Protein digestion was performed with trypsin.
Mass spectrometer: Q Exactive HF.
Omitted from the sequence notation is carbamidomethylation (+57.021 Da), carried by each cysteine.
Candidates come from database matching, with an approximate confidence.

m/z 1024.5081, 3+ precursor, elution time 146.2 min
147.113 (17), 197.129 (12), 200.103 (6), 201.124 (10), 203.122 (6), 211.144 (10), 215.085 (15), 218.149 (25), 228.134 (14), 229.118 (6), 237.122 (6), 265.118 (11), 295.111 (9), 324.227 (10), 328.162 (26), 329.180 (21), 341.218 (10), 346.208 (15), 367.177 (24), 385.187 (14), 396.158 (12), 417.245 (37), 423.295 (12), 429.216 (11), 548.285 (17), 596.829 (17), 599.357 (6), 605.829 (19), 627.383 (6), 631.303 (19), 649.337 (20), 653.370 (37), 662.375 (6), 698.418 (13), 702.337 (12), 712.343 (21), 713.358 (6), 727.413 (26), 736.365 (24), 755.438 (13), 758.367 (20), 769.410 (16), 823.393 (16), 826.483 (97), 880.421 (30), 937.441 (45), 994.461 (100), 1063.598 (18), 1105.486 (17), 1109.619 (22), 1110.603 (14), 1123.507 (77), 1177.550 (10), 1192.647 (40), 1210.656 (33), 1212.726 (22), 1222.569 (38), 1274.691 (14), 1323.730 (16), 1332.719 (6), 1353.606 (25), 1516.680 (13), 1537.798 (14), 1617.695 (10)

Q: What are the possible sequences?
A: VPLIGFAGAPWTLMTYMVEGGGSSTMAQAK - 99%

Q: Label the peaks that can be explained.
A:
  147.113 y1
  197.129 b2
  200.103 int(AQ)
  201.124 y2-17
  211.144 int(PL)
  218.149 y2
  229.118 int(VE)
  237.122 int(TY-28)
  265.118 int(TY)
  295.111 int(YM)
  324.227 int(PLI)
  329.180 y3-17
  346.208 y3
  367.177 int(PWT-18)
  385.187 int(PWT)
  396.158 int(MTY)
  417.245 y4
  423.295 b4
  548.285 y5
  599.357 int(PLIGFA)
  627.383 b6
  649.337 y6
  698.418 b7
  736.365 y7
  755.438 b8
  823.393 y8
  826.483 b9
  880.421 y9
  937.441 y10
  994.461 y11
  1105.486 y12-18
  1109.619 b11
  1123.507 y12
  1192.647 b12-18
  1210.656 b12
  1222.569 y13
  1323.730 b13
  1353.606 y14
  1516.680 y15
  1537.798 b15-18
  1617.695 y16

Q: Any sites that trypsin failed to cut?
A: None present.

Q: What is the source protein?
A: Uroporphyrinogen decarboxylase (UROD, P06132), residues 149 to 178.